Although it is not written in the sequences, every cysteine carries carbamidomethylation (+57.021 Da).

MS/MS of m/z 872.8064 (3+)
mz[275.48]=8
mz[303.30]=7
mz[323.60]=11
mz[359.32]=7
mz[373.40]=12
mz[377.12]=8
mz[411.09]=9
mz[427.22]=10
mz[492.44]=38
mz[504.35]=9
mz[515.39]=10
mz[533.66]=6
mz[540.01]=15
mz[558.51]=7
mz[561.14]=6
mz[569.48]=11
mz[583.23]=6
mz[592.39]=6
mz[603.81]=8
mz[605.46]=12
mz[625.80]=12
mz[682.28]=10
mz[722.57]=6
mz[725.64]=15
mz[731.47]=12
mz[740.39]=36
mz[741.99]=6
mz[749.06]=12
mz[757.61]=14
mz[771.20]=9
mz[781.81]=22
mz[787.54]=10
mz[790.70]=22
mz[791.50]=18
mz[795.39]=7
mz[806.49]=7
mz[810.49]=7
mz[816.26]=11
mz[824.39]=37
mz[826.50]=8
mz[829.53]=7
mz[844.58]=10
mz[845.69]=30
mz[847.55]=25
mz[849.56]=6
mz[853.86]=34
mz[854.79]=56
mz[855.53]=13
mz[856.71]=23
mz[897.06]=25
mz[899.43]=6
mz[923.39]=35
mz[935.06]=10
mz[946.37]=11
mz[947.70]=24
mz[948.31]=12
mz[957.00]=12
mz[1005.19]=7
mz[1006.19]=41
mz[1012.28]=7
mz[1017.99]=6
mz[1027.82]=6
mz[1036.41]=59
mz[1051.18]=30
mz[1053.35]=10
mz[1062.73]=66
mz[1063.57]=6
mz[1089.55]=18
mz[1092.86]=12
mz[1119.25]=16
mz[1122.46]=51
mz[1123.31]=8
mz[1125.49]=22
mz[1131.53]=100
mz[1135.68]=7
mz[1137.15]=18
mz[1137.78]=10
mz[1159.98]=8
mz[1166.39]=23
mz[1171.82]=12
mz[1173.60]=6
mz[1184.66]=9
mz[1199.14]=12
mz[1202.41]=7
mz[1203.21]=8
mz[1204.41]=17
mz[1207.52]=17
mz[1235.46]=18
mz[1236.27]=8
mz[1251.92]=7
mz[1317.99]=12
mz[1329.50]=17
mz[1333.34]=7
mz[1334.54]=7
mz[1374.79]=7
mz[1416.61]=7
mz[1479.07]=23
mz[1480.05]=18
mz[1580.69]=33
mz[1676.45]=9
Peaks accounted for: 377.12 is y3; 492.44 is y4; 303.30 is y5^2; 740.39 is y13^2; 1580.69 is y14; 790.70 is y14^2; 847.55 is y15^2; 897.06 is y16^2; 946.37 is y17^2; 1131.53 is y21^2; 824.39 is b9; 923.39 is b10; 1036.41 is b11; 1137.78 is b12; 569.48 is b12^2; 682.28 is b14^2; 957.00 is b19^2; 1006.19 is b20^2; 1062.73 is b21^2; 731.47 is y13-H2O^2; 1122.46 is y21-H2O^2; 854.79 is b17-H2O^2; 1235.46 is y11-H2O or b24^2
Shortlist:
1. IAAVPSSVVVLTPETFDSVVLDETK (confidence 90%)
Modifications: none
Formula: C118H194N26O40
Monoisotopic mass: 2615.3946 Da
Error: +1.1 ppm
Bond coverage: 11 of 24
Protein: Protein disulfide isomerase-like 2-1 (PDIL2-1, Q75M08)
Location: 143-167
Species: Oryza sativa
Observed mass: 2615.397 Da
Order not shown by the fragments: I1-V4, P5-V8, P13-E14, T15-V19, E23-K25

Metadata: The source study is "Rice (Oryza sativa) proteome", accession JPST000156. The sample was sourced from Oryza sativa. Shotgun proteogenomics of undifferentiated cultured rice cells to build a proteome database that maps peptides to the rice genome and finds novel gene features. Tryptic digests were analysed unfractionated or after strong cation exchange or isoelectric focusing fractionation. Conditions of this sample: material: undifferentiated cultured cells; extract: tryptic digest; fraction: IEF fraction 1. Cleaved with trypsin. Instrument = LTQ Orbitrap. Fragment tolerance: 0.5 m/z.